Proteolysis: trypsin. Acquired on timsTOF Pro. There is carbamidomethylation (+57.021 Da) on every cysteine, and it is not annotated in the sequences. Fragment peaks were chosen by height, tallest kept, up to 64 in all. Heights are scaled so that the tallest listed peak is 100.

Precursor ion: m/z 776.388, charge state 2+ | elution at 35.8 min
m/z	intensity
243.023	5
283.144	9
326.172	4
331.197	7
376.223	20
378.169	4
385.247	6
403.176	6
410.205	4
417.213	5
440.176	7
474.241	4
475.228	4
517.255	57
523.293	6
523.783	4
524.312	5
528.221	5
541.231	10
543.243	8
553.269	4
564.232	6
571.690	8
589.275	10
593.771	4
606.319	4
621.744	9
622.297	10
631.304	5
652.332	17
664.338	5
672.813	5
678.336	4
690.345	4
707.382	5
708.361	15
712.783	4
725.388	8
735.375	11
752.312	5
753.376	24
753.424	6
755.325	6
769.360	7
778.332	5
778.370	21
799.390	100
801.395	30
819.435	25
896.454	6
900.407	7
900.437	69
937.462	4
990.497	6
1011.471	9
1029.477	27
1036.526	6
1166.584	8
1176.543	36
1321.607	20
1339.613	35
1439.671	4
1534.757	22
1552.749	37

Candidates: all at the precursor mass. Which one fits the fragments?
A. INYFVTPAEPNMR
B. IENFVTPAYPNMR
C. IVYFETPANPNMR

Which one? C, IVYFETPANPNMR. Totals of matched b and y ions: 1 for A, 2 for B and 11 for C.

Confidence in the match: 99%
Fragment ions:
y7	799.390
y8	900.437
y4	517.255
y10	1176.543
y11	1339.613
y9	1029.477
b6	753.376
b3	376.223
y11-H2O	1321.607
b5	652.332
b6-H2O	735.375
int. YFET	541.231
y9-H2O	1011.471
a6	725.388
b4	523.293
y3-NH3	403.176
y5	631.304
int. VYF	410.205